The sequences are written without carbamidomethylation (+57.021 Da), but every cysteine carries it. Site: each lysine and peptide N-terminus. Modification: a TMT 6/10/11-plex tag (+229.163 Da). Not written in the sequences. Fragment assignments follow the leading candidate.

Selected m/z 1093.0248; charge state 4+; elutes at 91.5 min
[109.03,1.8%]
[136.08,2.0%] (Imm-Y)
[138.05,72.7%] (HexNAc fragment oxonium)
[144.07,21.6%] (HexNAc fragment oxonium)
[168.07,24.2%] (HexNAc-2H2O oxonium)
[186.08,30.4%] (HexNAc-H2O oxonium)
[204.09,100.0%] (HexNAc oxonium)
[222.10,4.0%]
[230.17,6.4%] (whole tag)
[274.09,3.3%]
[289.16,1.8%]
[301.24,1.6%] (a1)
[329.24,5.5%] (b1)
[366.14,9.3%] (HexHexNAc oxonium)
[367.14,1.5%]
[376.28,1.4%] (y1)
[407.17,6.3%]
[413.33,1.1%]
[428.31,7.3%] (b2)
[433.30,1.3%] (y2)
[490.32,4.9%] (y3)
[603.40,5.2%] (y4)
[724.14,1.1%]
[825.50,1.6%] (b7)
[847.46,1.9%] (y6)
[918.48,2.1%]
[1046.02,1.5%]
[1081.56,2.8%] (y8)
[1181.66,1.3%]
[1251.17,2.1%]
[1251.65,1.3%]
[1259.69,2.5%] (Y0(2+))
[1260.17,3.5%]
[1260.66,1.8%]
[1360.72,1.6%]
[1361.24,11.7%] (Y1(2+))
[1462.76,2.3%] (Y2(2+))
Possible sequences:
  VVPGSGVLNGTQVYAEDLGGK plus an N-glycan near 1851 Da; its composition is open, 0.90

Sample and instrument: Sample from Equus caballus. Conditions of this sample: material: saliva; mixed conditions: acute abdominal disease and healthy horses with pooled internal standard. Enzyme: trypsin. What were the spectra measured on? Q Exactive Plus.